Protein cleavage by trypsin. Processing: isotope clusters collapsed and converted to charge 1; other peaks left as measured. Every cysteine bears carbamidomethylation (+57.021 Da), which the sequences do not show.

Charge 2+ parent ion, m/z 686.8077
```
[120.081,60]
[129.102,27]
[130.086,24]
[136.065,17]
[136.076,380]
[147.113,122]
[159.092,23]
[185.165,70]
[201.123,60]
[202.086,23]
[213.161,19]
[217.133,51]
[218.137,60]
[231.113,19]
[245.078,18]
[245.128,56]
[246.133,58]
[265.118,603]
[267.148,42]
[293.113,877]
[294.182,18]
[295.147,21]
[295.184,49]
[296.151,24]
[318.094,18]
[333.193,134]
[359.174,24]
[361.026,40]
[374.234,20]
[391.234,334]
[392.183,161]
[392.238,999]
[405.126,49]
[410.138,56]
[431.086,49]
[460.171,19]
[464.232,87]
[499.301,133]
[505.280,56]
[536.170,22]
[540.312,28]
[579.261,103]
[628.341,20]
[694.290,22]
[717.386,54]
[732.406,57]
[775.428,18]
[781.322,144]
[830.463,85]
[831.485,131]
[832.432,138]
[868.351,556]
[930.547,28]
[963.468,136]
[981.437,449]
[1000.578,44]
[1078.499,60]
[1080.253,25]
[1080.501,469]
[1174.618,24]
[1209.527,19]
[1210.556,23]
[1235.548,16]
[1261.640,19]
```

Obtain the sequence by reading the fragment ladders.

Precursor record: m/z 686.8077 | charge 2+ | neutral mass 1371.601 Da.

Start at 19.018 (water plus a proton) and follow the y series from the C-terminus:
y1 147.113: +128.095 = K
y2 333.193: +186.080 = W
y3 464.232: +131.039 = M
y4 579.261: +115.029 = D
y5 694.290: +115.029 = D
y6 781.322: +87.032 = S
y7 868.351: +87.029 = S
y8 981.437: +113.086 = L/I
y9 1080.501: +99.064 = V
Delta (MH+ - last y): 292.11 = a gap (could be E + Y, in either order)

b series, N-terminal end first, starting from the mass of a proton (1.007):
b2 293.113: +292.106 = a gap (could be E + Y, in either order)
b3 392.183: +99.070 = V

Reading, N- to C-terminus: {292.106}VLSSDDMWK (unresolved stretches are given as masses). L stands for leucine or isoleucine, which have the same mass.

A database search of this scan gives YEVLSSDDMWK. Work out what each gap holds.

YE accounts for the 292.106 gap (calc. 292.106).
The whole peptide comes to 1371.602 Da, against 1371.601 measured.

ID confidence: near certain
Peak identities: 293.113 = b2; 265.118 = a2; 868.351 = y7; 1080.501 = y9; 981.437 = y8; 136.076 = imm Y; 392.183 = b3; 781.322 = y6; 333.193 = y2; 147.113 = y1; 579.261 = y4; 464.232 = y3; 185.165 = internal-VL-CO; 201.123 = internal-LS; 405.126 = internal-SSDD; 129.102 = y1-H2O; 130.086 = y1-NH3; 159.092 = imm W; 694.290 = y5; 213.161 = internal-VL; 318.094 = internal-SDD